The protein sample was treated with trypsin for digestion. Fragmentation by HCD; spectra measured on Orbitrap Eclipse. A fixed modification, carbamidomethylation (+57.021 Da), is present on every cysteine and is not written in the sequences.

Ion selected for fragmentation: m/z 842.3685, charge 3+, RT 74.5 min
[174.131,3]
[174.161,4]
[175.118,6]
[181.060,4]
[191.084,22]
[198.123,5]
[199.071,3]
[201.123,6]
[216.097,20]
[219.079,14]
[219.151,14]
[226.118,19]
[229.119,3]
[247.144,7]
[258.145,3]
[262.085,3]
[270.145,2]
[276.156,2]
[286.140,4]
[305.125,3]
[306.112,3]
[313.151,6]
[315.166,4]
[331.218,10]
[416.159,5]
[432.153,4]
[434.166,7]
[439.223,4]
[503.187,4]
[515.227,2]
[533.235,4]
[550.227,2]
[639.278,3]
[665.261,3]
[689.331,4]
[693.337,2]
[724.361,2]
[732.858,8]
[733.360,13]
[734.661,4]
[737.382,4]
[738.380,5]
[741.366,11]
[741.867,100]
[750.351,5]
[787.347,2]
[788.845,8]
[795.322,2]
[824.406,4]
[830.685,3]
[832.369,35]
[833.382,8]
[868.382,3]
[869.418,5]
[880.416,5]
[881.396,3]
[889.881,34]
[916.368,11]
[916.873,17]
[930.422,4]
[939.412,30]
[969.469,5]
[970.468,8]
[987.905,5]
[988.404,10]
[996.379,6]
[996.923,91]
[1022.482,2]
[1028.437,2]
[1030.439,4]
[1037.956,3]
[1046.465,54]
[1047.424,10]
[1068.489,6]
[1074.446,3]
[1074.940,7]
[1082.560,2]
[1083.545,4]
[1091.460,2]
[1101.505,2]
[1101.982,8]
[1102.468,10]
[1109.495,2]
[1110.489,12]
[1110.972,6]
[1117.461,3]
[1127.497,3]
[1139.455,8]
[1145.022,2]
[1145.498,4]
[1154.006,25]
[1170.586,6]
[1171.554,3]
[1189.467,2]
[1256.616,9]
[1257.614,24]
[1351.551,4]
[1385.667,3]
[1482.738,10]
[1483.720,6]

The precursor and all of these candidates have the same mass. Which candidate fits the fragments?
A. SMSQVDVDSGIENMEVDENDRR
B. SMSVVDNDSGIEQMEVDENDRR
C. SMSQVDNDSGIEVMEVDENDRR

Option A, SMSQVDVDSGIENMEVDENDRR. Tally of matched b and y ions: 16 for A, 7 for B and 12 for C.

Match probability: 0.99
Fragment ions: y17++ (996.923) | y18++ (1046.465) | y14++ (832.369) | y15++ (889.881) | y16++ (939.412) | y20++ (1154.006) | a2 (191.084) | SQ internal (216.097) | b2 (219.079) | y19++ (1110.489) | y2 (331.218) | b10-H2O (988.404) | b11-NH3 (1102.468) | y13++ (788.845) | y19-NH3++ (1101.982) | b4 (434.166) | y1 (175.118) | EV-CO internal (201.123) | b4-H2O (416.159) | y9-H2O (1145.498) | y5 (689.331) | b5 (533.235) | SQV internal (315.166) | SGI internal (258.145) | y18-NH3++ (1037.956) | b3 (306.112) | EV internal (229.119) | y10++ (639.278) | b5-H2O (515.227)